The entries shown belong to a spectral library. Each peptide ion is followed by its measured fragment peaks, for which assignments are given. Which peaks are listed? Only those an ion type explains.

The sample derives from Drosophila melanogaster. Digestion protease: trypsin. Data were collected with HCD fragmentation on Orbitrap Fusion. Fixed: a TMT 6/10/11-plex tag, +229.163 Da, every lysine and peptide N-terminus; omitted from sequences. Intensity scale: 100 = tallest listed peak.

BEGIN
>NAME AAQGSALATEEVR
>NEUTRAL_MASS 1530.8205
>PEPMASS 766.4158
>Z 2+
Peak m/z | intensity | Annotation
----- | ----- | -----
274.19 | 100 | y2
230.17 | 97 | cleaved tag
301.21 | 73 | b1
175.12 | 67 | y1
715.40 | 56 | b6
372.24 | 48 | b2
273.21 | 46 | a1
500.30 | 31 | b3
403.23 | 26 | y3
828.48 | 25 | b7
644.36 | 22 | b5
344.25 | 21 | a2
1032.54 | 17 | y10
257.16 | 17 | y2-NH3
899.52 | 17 | b8
1231.63 | 16 | y12
158.09 | 15 | y1-NH3
557.33 | 14 | b4
472.31 | 13 | a3
704.36 | 10 | y6
757.91 | 10 | parent-NH3++
231.10 | 9 | int TE
360.14 | 9 | int TEE
1160.60 | 9 | y11
687.40 | 9 | a6
1258.65 | 7 | b11
757.42 | 7 | parent-H2O++
616.36 | 7 | a5
633.32 | 7 | y5
1129.61 | 6 | b10
259.09 | 6 | int EE
817.44 | 6 | y7
1000.57 | 6 | b9
888.48 | 6 | y8
532.27 | 6 | y4
975.51 | 5 | y9
626.35 | 5 | b5-H2O
697.39 | 4 | b6-H2O
1143.57 | 4 | y11-NH3
431.18 | 4 | int ATEE
800.49 | 4 | a7
386.20 | 4 | y3-NH3
END
Certainty: 0.99

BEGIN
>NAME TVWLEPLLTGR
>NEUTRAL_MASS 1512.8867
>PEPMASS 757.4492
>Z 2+
Peak m/z | intensity | Annotation
----- | ----- | -----
656.41 | 100 | y6
230.17 | 87 | cleaved tag
858.49 | 83 | b5
331.22 | 61 | b1
430.29 | 52 | b2
1084.61 | 49 | y9
616.37 | 47 | b3
729.45 | 40 | b4
1183.68 | 29 | y10
898.54 | 28 | y8
175.12 | 27 | y1
303.22 | 23 | a1
402.29 | 20 | a2
785.45 | 18 | y7
211.14 | 17 | int PL
1068.63 | 15 | b7
639.38 | 15 | y6-NH3
588.37 | 12 | a3
183.15 | 11 | int PL-CO
158.09 | 11 | y1-NH3
316.16 | 9 | y3-NH3
830.50 | 9 | a5
333.19 | 9 | y3
324.23 | 8 | int PLL
412.28 | 8 | b2-H2O
748.45 | 7 | parent-H2O++
446.27 | 7 | y4
955.55 | 7 | b6
232.14 | 7 | y2
701.46 | 6 | a4
159.09 | 6 | Imm-W
END
Certainty: 0.99

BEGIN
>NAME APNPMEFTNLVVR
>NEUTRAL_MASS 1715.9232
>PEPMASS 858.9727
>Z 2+
Peak m/z | intensity | Annotation
----- | ----- | -----
230.17 | 100 | cleaved tag
301.21 | 65 | b1
1416.73 | 64 | y12
273.21 | 51 | a1
1205.63 | 42 | y10
848.50 | 24 | y7
512.30 | 24 | b3
175.12 | 23 | y1
869.44 | 17 | b6
977.54 | 15 | y8
212.10 | 13 | int PN
358.14 | 11 | int PME
1108.58 | 11 | y9
740.39 | 8 | b5
1231.60 | 7 | b9
1319.68 | 7 | y11
484.31 | 7 | a3
701.43 | 7 | y6
120.08 | 6 | Imm-F
569.24 | 5 | int PNPME
600.38 | 5 | y5
184.11 | 5 | int PN-CO
1016.51 | 4 | b7
201.11 | 4 | int PM-CO
274.19 | 4 | y2
1399.71 | 4 | y12-NH3
603.32 | 4 | y10++
1302.65 | 4 | y11-NH3
583.36 | 4 | y5-NH3
486.34 | 4 | y4
229.10 | 4 | int PM
373.25 | 4 | y3
850.46 | 3 | parent-NH3++
158.09 | 3 | y1-NH3
505.21 | 3 | int PMEF
720.30 | 3 | int PMEFTN
1344.67 | 3 | b10
398.26 | 3 | b2
716.30 | 3 | int PNPMEF
257.16 | 3 | y2-NH3
309.15 | 3 | int PNP
END
Certainty: 0.90

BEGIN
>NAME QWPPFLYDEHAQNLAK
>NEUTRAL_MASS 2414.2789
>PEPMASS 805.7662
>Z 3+
Peak m/z | intensity | Annotation
----- | ----- | -----
544.31 | 100 | b2
358.23 | 92 | b1
230.17 | 76 | cleaved tag
447.31 | 62 | y2
376.27 | 58 | y1
873.53 | 52 | y6
674.44 | 46 | y4
802.50 | 42 | y5
885.48 | 38 | b5
560.40 | 31 | y3
516.31 | 27 | a2
733.35 | 26 | int PPFLYD
330.23 | 25 | a1
998.56 | 23 | b6
1406.70 | 22 | b9 13C
785.47 | 21 | y5-NH3
937.00 | 21 | y14++ 13C
1405.70 | 18 | b9
1277.66 | 16 | b8 13C
267.11 | 16 | int EH
1276.65 | 14 | b8
209.10 | 13 | int HA
136.08 | 11 | Imm-Y
772.38 | 11 | b10++ 13C
936.50 | 10 | y14++
249.10 | 10 | int EH-H2O
641.36 | 10 | b3
455.26 | 10 | int PPFL
1010.59 | 9 | y7
505.80 | 8 | y7++
857.48 | 8 | a5
342.18 | 8 | int PPF
771.88 | 7 | b10++
245.13 | 6 | int PF
338.15 | 6 | int EHA
618.33 | 6 | int PPFLY
657.41 | 6 | y4-NH3
279.10 | 5 | int YD
392.18 | 5 | int LYD
159.09 | 5 | Imm-W
181.11 | 5 | int HA-CO
970.57 | 5 | a6
636.30 | 5 | int PFLYD
1254.66 | 5 | y9
END
Certainty: 0.99